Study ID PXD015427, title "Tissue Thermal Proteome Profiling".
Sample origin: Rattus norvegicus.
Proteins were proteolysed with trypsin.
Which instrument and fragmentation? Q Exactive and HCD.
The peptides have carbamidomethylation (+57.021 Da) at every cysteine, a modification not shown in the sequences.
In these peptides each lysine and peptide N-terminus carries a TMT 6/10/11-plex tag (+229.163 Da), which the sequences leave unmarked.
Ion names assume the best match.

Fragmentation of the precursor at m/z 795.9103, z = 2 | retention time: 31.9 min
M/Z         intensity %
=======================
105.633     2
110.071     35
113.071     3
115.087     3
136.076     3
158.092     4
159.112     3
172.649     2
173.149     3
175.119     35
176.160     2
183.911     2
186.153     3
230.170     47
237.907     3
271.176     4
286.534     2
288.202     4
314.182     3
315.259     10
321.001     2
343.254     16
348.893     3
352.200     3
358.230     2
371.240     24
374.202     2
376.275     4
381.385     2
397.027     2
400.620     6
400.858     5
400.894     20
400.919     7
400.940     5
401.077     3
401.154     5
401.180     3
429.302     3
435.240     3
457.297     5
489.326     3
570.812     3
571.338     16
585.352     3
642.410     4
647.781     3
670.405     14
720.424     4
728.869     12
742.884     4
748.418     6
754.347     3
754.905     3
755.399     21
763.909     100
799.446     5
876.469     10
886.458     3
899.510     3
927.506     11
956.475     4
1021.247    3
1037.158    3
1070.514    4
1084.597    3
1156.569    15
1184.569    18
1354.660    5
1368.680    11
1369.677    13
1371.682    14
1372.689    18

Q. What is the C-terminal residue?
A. The residue is arginine (R).

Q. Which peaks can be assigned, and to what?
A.
m/z 175.119: y1
m/z 288.202: y2
m/z 435.240: y3
m/z 343.254: b1
m/z 457.297: b2
m/z 571.338: b3
m/z 670.405: b4
m/z 799.446: b5
m/z 927.506: b6
m/z 1156.569: b8
m/z 158.092: y1-17
m/z 271.176: y2-17
m/z 371.240: y3-64
m/z 956.475: y8-64
m/z 1070.514: y9-64
m/z 1184.569: y10-64
m/z 315.259: a1
m/z 429.302: a2
m/z 642.410: a4
m/z 899.510: a6
m/z 763.909: precursor-64^2
m/z 230.170: tag ion

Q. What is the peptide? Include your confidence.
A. {"INNVEQNDM(+15.99)LR": "99%"}

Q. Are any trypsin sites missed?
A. Count: 0.